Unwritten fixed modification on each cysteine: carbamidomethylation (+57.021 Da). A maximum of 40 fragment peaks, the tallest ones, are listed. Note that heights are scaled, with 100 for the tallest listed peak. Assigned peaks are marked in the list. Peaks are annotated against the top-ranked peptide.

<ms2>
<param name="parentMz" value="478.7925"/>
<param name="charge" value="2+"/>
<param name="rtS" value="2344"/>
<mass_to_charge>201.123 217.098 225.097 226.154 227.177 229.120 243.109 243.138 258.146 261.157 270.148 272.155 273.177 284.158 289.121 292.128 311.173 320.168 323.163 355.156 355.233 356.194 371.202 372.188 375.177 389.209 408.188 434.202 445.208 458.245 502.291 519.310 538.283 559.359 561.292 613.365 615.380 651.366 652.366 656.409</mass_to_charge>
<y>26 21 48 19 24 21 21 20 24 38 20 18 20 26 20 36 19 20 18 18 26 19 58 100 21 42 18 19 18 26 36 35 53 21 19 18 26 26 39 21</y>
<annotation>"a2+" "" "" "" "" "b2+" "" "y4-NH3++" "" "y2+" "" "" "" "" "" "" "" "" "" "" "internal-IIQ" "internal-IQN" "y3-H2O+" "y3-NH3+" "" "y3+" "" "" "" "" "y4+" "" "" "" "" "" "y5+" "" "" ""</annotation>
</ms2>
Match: DIIIIQNK - 99%
Modifications: none | Error: +0.2 ppm | Explained intensity: 37% | Backbone bonds with an ion: 5 of 7 | Neutral mass: 955.570 Da | Residues whose order the peaks leave open: D1-I2, N7-K8

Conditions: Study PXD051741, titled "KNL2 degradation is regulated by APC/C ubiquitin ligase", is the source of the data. The sample is from Arabidopsis thaliana. Proteins were subjected to digestion with trypsin. Recorded on maXis.